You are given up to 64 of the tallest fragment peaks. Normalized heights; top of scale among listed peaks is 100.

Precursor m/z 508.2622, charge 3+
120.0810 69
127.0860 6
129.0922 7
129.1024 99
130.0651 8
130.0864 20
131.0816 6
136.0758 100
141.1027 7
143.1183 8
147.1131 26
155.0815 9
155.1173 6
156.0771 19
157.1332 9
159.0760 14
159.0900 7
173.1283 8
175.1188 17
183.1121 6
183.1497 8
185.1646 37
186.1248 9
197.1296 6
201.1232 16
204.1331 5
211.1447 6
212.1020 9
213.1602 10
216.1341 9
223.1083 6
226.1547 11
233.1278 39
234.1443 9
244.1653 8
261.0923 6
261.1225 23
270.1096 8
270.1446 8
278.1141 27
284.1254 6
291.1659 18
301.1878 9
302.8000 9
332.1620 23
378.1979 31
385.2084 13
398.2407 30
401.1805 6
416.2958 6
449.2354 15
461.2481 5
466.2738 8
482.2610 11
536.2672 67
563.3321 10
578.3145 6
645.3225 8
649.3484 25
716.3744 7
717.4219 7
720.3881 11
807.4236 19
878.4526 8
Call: IVGDPYASAISASGSK, 0.99
Formula: C66H107N17O24 | Calculated monoisotopic mass: 1521.7675 Da | Precursor error: -1.8 ppm | Bond coverage: 13 of 15 | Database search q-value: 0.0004
Marked peaks:
129.1024,y1-H2O
130.0864,y1-NH3
131.0816,internal AS-CO
136.0758,imm Y
147.1131,y1
159.0760,internal AS
173.1283,internal IS-CO
183.1121,internal IS-H2O
185.1646,a2
201.1232,internal IS
213.1602,b2
216.1341,y2-H2O
233.1278,internal PY-CO
234.1443,y2
261.1225,internal PY
270.1096,internal GDP
291.1659,y3
332.1620,internal PYA
378.1979,y4
385.2084,b4
449.2354,y5
482.2610,b5
536.2672,y6
645.3225,b6
649.3484,y7
720.3881,y8
807.4236,y9
878.4526,y10

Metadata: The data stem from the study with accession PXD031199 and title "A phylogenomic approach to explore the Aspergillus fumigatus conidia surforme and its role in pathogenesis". Sample conditions: material: conidial surface peptides (trypsin shaving); medium: potato dextrose agar. Proteolytic enzyme: trypsin. Spectrometer: Q Exactive HF.